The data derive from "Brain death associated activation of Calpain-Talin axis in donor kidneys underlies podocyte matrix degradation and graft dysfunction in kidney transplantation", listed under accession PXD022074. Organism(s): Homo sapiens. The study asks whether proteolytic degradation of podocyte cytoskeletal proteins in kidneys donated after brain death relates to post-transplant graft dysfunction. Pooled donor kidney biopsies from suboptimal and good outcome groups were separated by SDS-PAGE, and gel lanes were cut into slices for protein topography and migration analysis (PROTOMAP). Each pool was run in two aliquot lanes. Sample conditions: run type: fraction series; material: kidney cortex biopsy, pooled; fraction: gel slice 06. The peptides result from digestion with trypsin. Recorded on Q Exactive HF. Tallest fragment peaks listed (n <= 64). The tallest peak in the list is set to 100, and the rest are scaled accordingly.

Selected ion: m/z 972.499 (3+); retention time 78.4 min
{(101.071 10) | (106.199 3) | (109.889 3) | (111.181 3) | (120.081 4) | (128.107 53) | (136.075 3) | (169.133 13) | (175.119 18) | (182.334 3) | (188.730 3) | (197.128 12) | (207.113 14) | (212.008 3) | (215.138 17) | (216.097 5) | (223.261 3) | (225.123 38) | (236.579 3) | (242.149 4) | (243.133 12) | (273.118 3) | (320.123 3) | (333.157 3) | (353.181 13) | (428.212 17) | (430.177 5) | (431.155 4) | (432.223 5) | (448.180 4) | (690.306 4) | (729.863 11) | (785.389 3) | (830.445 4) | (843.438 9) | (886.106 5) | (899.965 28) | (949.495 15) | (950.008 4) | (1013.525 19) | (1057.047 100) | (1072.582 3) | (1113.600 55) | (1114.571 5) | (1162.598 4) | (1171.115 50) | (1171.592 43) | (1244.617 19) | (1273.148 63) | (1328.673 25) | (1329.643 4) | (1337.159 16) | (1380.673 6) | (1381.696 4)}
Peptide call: (+42.01)-ISQGFDISQVLQVQEELERLEQER
Posterior probability: 0.90
Not ruled out: n/a
Mods: acetylation on the N-terminus; Calculated monoisotopic mass: 2914.4672 Da; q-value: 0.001; Protein's organism: Homo sapiens; Observed mass: 2914.475 Da
Assigned peaks:
101.071: imm(Q)
120.081: imm(F)
128.107: a1
175.119: y1
215.138: a2
216.097: internal-SQ
225.123: b2-H2O
242.149: internal-LQ
243.133: b2
273.118: internal-SQG
320.123: internal-GFD
333.157: internal-QGF
353.181: b3-H2O
428.212: b4
432.223: y3
448.180: internal-QGFD
690.306: b6
729.863: y11 2+
785.389: b7-H2O
830.445: y6
843.438: y13 2+
899.965: y14 2+
949.495: y15 2+
1013.525: y16 2+
1057.047: y17 2+
1072.582: y8
1113.600: y18 2+
1162.598: y19-NH3 2+
1171.115: y19 2+
1244.617: y20 2+
1273.148: y21 2+
1328.673: y22-NH3 2+
1337.159: y22 2+
1380.673: y23 2+